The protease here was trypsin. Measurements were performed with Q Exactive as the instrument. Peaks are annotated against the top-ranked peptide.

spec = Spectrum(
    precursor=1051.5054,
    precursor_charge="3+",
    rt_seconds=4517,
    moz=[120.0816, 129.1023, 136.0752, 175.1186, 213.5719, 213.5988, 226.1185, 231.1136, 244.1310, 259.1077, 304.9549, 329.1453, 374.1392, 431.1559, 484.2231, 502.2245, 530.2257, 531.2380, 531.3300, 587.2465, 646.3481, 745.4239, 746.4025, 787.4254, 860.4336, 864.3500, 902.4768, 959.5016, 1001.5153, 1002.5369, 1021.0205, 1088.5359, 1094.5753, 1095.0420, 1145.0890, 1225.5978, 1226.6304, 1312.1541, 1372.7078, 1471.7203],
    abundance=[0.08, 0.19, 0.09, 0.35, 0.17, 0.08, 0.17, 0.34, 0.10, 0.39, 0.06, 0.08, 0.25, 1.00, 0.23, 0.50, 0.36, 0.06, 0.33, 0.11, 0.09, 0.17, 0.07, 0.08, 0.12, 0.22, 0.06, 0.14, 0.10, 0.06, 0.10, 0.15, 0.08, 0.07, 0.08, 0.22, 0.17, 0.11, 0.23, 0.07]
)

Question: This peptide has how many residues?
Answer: It has 28 residues.

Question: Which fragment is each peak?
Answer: Imm-F at 120.0816; Imm-Y at 136.0752; y1 at 175.1186; a2 at 231.1136; int. DK at 244.1310; b2 at 259.1077; int. AEQ at 329.1453; b3 at 374.1392; b4 at 431.1559; b5 at 530.2257; y4 at 531.3300; b6 at 587.2465; y5 at 646.3481; y6 at 745.4239; y7 at 860.4336; b8 at 864.3500; y8 at 959.5016; y18 2+ at 1021.0205; y19 2+ at 1094.5753; y20 2+ at 1145.0890; y10 at 1225.5978; y21 2+ at 1226.6304; y23 2+ at 1312.1541; y11 at 1372.7078

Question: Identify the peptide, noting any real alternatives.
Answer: (-17.03)-QFDGVGNYTFGLAEQAVFHEVDVDKIDR
P(correct): 99%

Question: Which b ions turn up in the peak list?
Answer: b2, b3, b4, b5, b6 and b8.

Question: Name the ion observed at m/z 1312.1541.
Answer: m/z: 1312.1541 | Ion: y23 2+ | Description: the last 23 residues (GNYTFGLAEQAVFHEVDVDKIDR), charge 2+